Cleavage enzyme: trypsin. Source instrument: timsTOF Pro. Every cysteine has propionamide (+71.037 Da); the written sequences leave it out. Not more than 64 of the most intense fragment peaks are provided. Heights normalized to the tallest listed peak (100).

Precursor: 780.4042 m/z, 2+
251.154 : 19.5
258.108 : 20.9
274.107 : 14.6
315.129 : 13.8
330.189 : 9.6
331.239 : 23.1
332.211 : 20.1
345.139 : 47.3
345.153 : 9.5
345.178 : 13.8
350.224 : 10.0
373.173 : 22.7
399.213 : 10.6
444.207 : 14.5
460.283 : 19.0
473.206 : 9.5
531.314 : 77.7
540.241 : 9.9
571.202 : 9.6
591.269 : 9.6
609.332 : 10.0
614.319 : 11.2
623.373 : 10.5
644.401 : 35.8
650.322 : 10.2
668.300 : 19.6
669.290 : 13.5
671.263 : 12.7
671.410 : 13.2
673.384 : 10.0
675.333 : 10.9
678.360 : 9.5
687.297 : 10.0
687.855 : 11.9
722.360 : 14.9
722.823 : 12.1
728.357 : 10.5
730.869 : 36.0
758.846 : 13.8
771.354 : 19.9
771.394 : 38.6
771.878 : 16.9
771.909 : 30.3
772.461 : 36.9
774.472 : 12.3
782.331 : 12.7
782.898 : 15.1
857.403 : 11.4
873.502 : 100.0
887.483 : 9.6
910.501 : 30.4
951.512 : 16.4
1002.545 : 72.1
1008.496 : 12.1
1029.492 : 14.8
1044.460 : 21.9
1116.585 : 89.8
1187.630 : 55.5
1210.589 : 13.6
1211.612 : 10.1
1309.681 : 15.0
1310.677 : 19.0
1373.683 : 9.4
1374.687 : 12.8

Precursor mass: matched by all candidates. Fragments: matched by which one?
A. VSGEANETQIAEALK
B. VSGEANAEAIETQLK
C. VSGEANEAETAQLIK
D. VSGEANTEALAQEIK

A, i.e. VSGEANETQIAEALK.

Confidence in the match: 0.99
Ions assigned:
  331.239 y3
  460.283 y4
  531.314 y5
  644.401 y6
  772.461 y7
  873.502 y8
  1002.545 y9
  1116.585 y10
  1187.630 y11
  1373.683 y13
  730.869 y14++
  373.173 b4
  444.207 b5
  687.297 b7
  1029.492 b10
  650.322 y12-NH3++
  722.360 y14-NH3++
  540.241 b6-H2O
  669.290 b7-H2O
  345.178 a4
  771.394 precursor-H2O++
  771.878 precursor-NH3++
  258.108 int GEA
  315.129 int EAN
  345.139 int NET
  1374.687 y13 isotope